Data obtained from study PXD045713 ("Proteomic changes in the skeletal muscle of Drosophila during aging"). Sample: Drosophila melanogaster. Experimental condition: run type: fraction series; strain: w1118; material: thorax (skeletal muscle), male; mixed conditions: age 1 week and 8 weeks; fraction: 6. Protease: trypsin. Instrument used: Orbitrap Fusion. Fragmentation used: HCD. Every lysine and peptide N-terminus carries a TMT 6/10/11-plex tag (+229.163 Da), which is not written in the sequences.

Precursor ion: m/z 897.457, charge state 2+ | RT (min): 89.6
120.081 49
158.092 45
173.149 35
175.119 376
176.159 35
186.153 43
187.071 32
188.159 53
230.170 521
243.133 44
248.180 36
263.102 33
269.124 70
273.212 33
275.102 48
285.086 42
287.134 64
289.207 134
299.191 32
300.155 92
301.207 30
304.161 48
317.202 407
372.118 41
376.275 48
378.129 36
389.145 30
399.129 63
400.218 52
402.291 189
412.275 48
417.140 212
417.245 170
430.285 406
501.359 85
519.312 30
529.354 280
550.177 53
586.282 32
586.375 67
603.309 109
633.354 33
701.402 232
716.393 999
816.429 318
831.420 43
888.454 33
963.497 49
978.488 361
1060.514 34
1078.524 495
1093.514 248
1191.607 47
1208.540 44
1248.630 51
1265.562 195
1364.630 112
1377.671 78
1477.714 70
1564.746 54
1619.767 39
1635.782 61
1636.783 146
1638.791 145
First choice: SLVGDDFDIGEIER
Match probability: 99%
Also possible: none
PTMs: only the fixed ones; Molecular formula: C75[13C]4H125N18[15N]O28; Calculated monoisotopic mass: 1792.9046 Da; Explained intensity: 83%; Bonds covered: 13 of 13; Source protein: Lipid droplet defective, isoform E (ldd, X2JG15); Organism: Drosophila melanogaster; Order not fixed by the main ion series: none
Peak annotations: imm(F) = 120.081 | y1-NH3+ = 158.092 | y1+ = 175.119 | GE internal = 187.071 | intact tag = 230.170 | EI internal = 243.133 | DF internal = 263.102 | y2-NH3+ = 287.134 | a1+ = 289.207 | IGE internal = 300.155 | y2+ = 304.161 | b1+ = 317.202 | DDF internal = 378.129 | y3-NH3+ = 400.218 | a2+ = 402.291 | b2-H2O+ = 412.275 | y3+ = 417.245 | b2+ = 430.285 | a3+ = 501.359 | b3+ = 529.354 | y5-NH3+ = 586.282 | b4+ = 586.375 | y5+ = 603.309 | b5+ = 701.402 | y6+ = 716.393 | b6+ = 816.429 | y7+ = 831.420 | precursor-H2O++ = 888.454 | b7+ = 963.497 | y8+ = 978.488 | b8-H2O+ = 1060.514 | b8+ = 1078.524 | y9+ = 1093.514 | b9+ = 1191.607 | y10+ = 1208.540 | b10+ = 1248.630 | y11+ = 1265.562 | y12+ = 1364.630 | b11+ = 1377.671 | y13+ = 1477.714